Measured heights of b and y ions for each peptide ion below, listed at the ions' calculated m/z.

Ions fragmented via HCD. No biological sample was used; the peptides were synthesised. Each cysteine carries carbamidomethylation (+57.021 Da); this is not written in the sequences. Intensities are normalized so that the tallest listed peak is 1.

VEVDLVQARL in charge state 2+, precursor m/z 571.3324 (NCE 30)
229.118  1.00 [b2]
288.203  0.04 [y2]
328.187  0.16 [b3]
350.229  0.01 [y6²⁺]
359.240  0.11 [y3]
443.214  0.10 [b4]
487.299  0.39 [y4]
556.298  0.08 [b5]
586.367  0.50 [y5]
655.366  0.01 [b6]
699.451  0.38 [y6]
814.478  0.79 [y7]
913.547  1.00 [y8]
1042.589  0.15 [y9]

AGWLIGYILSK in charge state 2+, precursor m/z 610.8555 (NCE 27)
129.066  0.01 [b2]
147.113  0.02 [y1]
234.145  0.10 [y2]
315.145  0.65 [b3]
347.229  0.09 [y3]
428.229  0.45 [b4]
460.313  0.06 [y4]
541.313  0.12 [b5]
546.826  0.09 [y9²⁺]
598.335  0.02 [b6]
623.376  0.10 [y5]
680.398  1.00 [y6]
761.398  0.03 [b7]
793.482  0.97 [y7]
874.482  0.03 [b8]
906.566  0.47 [y8]
987.566  0.01 [b9]
1092.645  0.02 [y9]
1149.667  0.02 [y10]

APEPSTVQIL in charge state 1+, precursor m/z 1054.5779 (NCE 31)
169.097  0.25 [b2]
298.140  0.45 [b3]
373.245  0.24 [y3]
482.225  0.26 [b5]
583.272  0.27 [b6]
682.341  0.65 [b7]
757.445  1.00 [y7]
810.399  0.86 [b8]
923.483  0.65 [b9]
983.541  0.19 [y9]

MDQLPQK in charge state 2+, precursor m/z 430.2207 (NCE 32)
147.113  0.06 [y1]
247.075  0.12 [b2]
275.171  0.06 [y2]
372.224  1.00 [y3]
375.133  0.16 [b3]
485.308  0.14 [y4]
488.217  0.02 [b4]
613.367  0.10 [y5]
728.394  0.37 [y6]

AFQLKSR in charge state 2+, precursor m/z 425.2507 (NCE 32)
175.119  0.26 [y1]
219.113  0.22 [b2]
262.151  0.23 [y2]
316.198  0.08 [y5²⁺]
347.171  0.11 [b3]
389.732  0.32 [y6²⁺]
390.246  0.54 [y3]
503.330  0.93 [y4]
631.389  1.00 [y5]
778.457  0.08 [y6]

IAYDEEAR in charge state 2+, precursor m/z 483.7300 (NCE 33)
175.119  0.13 [y1]
185.128  0.25 [b2]
246.156  0.21 [y2]
375.199  0.09 [y3]
391.669  0.02 [y6²⁺]
504.241  0.41 [y4]
619.268  0.46 [y5]
782.332  1.00 [y6]
853.369  0.74 [y7]

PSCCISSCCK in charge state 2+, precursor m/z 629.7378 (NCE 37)
147.113  0.10 [y1]
185.092  0.23 [b2]
307.143  0.51 [y2]
345.123  0.13 [b3]
467.174  0.41 [y3]
505.153  0.16 [b4]
537.695  0.03 [y8²⁺]
554.206  0.46 [y4]
618.237  0.05 [b5]
641.238  1.00 [y5]
705.269  0.03 [b6]
754.322  0.36 [y6]
914.353  0.37 [y7]
1074.384  0.22 [y8]
1161.416  0.43 [y9]

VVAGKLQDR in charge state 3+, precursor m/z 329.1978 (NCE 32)
175.119  0.34 [y1]
199.144  0.08 [b2]
290.146  0.08 [y2]
330.195  0.14 [y5²⁺]
358.706  0.18 [y6²⁺]
394.225  0.19 [y7²⁺]
418.204  0.45 [y3]
531.289  1.00 [y4]
659.383  0.08 [y5]
716.405  0.31 [y6]
787.442  0.09 [y7]

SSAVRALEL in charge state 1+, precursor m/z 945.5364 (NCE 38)
175.071  0.16 [b2]
246.108  1.00 [b3]
345.177  0.51 [b4]
501.278  0.81 [b5]
572.315  0.14 [b6]
601.367  0.17 [y5]
685.399  0.20 [b7]
814.442  0.48 [b8]

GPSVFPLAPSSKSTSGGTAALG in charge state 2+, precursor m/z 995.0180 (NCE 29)
155.081  0.07 [b2]
189.123  0.04 [y2]
242.114  0.17 [b3]
341.182  0.17 [b4]
488.250  0.24 [b5]
698.387  0.10 [b7]
751.396  0.31 [y17²⁺]
769.424  0.39 [b8]
824.931  0.11 [y18²⁺]
865.441  0.07 [b19²⁺]
900.960  0.11 [b20²⁺]
957.502  0.06 [b21²⁺]
1220.612  0.96 [y14]
1291.649  0.28 [y15]
1356.716  0.05 [b14]
1404.733  0.07 [y16]
1501.786  1.00 [y17]
1648.854  0.14 [y18]

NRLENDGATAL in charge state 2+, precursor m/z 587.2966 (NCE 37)
132.102  0.54 [y1]
203.139  0.53 [y2]
271.151  0.16 [b2]
304.187  0.05 [y3]
371.678  0.07 [b6²⁺]
384.235  0.09 [b3]
400.188  0.10 [b7²⁺]
486.231  0.11 [b9²⁺]
513.278  0.37 [b4]
627.321  0.27 [b5]
742.348  0.91 [b6]
799.369  1.00 [b7]
870.406  0.86 [b8]
971.454  0.31 [b9]
1042.491  0.14 [b10]

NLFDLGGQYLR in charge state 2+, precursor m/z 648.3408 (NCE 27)
175.119  0.18 [y1]
228.134  0.44 [b2]
288.203  0.07 [y2]
375.203  0.21 [b3]
451.266  0.03 [y3]
490.230  0.18 [b4]
534.777  0.06 [y9²⁺]
603.314  0.07 [b5]
636.346  0.17 [y5]
693.368  0.86 [y6]
806.452  0.33 [y7]
921.479  0.66 [y8]
1068.547  1.00 [y9]